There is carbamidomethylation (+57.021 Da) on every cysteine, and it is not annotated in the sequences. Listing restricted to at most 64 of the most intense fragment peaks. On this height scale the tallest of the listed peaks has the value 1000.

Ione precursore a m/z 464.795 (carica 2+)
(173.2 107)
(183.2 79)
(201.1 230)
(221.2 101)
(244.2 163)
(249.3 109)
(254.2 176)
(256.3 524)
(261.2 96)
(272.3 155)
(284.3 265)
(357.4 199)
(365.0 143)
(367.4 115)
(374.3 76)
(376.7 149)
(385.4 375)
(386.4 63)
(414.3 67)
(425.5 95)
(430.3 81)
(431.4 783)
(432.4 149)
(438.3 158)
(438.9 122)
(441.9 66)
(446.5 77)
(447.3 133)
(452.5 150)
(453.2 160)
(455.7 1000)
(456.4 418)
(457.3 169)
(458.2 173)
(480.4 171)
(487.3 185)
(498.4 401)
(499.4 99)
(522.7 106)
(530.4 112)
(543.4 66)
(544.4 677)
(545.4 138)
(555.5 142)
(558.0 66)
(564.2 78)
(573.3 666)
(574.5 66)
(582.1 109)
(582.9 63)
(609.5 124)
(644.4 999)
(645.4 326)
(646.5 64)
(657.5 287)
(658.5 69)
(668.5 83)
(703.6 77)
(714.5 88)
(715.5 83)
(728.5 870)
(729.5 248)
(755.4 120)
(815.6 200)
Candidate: LSALLGINK
Assignment confidence: very strong, 99%
Modified residues: none; Molecular formula: C42H77N11O12; Share of listed intensity explained: 52%; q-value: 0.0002; Order not shown by the fragments: N8-K9
Annotation: 261.2: y2 | 374.3: y3 | 431.4: y4 | 544.4: y5 | 657.5: y6 | 728.5: y7 | 365.0: y7^2 | 815.6: y8 | 201.1: b2 | 272.3: b3 | 385.4: b4 | 498.4: b5 | 555.5: b6 | 668.5: b7 | 414.3: y4-NH3 | 183.2: b2-H2O | 254.2: b3-H2O | 367.4: b4-H2O | 480.4: b5-H2O | 173.2: a2 | 244.2: a3 | 455.7: prec-H2O^2 | 386.4: b4 isotope | 432.4: y4 isotope | 499.4: b5 isotope | 545.4: y5 isotope | 658.5: y6 isotope | 729.5: y7 isotope

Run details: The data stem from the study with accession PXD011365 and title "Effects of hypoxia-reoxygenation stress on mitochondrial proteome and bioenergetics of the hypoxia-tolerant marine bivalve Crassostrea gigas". organism=Magallana gigas. Sample details: material: gill mitochondria; extract: phosphoprotein-enriched mitochondrial proteins. Cleavage enzyme: trypsin. The fragment scans are low resolution (about ±0.5 m/z).